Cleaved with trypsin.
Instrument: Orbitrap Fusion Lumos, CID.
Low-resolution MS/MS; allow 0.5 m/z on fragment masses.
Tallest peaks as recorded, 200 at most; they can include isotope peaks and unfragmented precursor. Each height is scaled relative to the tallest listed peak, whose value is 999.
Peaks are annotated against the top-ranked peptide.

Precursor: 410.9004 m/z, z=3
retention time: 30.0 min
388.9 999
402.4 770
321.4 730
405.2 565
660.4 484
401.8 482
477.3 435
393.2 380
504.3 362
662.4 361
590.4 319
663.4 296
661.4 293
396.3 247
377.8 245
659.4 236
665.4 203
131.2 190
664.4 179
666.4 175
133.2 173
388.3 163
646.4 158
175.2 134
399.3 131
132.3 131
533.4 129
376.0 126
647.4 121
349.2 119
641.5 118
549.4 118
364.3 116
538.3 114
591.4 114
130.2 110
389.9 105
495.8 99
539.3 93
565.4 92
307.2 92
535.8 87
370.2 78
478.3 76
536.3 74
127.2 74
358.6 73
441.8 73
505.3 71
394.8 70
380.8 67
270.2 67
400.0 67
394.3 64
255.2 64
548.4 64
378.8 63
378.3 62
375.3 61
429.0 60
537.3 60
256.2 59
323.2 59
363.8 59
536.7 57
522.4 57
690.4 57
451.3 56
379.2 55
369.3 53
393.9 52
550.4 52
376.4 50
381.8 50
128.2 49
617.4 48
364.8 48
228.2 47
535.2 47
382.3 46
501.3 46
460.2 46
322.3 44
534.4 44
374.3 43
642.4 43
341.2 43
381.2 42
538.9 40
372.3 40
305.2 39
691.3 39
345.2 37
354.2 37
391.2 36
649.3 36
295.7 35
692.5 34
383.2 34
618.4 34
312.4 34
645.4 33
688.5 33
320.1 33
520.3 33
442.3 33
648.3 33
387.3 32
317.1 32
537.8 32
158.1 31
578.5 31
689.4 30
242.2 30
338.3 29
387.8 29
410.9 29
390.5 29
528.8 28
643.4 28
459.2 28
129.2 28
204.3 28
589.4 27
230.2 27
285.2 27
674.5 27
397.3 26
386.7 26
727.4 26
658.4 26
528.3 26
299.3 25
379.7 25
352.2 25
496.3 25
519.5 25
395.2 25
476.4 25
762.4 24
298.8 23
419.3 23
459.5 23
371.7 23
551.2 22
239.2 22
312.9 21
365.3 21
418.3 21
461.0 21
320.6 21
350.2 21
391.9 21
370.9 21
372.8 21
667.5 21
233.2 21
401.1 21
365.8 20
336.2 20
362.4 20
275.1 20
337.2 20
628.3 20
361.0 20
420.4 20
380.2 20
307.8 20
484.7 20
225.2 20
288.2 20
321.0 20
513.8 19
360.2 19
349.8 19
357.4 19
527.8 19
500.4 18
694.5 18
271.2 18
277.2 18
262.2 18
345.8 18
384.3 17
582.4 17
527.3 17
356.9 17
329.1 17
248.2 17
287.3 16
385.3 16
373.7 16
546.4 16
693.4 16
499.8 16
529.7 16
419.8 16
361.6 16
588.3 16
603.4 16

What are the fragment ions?
b3 2+ = 321.4, precursor-H2O 3+ = 405.2, y4 = 477.3, b2 = 504.3, y5 = 590.4, b4 2+ = 377.8, y1 = 175.2, y3 = 349.2, b3 = 641.5, y6 2+ = 364.3, y5 isotope = 591.4, y4 isotope = 478.3, b2 isotope = 505.3, b3 isotope = 642.4, y6 = 727.4

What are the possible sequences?
[+304.2071]-AQHLQSSR (0.99)

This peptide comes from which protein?
Transforming growth factor beta-1 proprotein (TGFB1, P01137), residues 268 to 275.

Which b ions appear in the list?
b2, b3 and b4.